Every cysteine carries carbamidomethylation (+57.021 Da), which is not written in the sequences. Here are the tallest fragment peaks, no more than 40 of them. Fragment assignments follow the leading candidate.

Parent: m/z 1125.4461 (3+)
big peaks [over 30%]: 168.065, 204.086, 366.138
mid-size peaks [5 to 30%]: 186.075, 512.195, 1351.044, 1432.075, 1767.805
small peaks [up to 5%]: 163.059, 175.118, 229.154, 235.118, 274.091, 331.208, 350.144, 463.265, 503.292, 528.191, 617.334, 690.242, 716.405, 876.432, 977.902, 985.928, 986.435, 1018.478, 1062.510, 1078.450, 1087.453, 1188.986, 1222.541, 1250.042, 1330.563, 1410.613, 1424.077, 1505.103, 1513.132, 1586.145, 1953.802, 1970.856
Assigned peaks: none
Ranking: no peptide assigned
Neutral mass: 3373.316 Da

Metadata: Proteolysis was carried out with trypsin. Fragmented using HCD.